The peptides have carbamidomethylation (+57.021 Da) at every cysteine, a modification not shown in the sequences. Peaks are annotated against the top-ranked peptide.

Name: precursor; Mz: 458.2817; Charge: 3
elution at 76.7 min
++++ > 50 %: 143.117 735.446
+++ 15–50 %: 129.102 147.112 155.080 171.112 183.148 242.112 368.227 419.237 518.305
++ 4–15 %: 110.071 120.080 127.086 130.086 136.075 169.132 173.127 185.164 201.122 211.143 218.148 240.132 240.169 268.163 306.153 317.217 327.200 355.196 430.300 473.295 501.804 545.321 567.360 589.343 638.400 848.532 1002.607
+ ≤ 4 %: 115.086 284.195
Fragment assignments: 110.071 is immonium H | 127.086 is internal-GP-CO | 129.102 is y1-H2O | 130.086 is y1-NH3 | 143.117 is a2 | 147.112 is y1 | 155.080 is internal-GP | 171.112 is b2 | 183.148 is internal-PL-CO | 201.122 is y2-NH3 | 211.143 is internal-PL | 218.148 is y2 | 242.112 is internal-SGP | 268.163 is internal-GPL | 284.195 is b3 | 306.153 is internal-PAH | 317.217 is y3 | 355.196 is internal-LSGP | 368.227 is y7++ | 419.237 is internal-LPAH | 430.300 is y4 | 473.295 is y9++ | 501.804 is y10++ | 518.305 is internal-PAHIV | 545.321 is y11++ | 567.360 is y5 | 589.343 is internal-PAHIVA | 638.400 is y6 | 848.532 is y8 | 1002.607 is y10
Candidate sequences:
1. AVLSGPLPAHIVAK (near certain)
Monoisotopic mass: 1371.8238 Da
Mass error: -0.4 ppm
Explained intensity: 75%
Precursor neutral mass: 1371.823 Da

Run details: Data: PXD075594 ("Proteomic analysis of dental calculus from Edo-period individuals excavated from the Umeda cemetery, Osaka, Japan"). Proteolysis was carried out with trypsin. Mass spectrometer Q Exactive Plus, fragmentation HCD.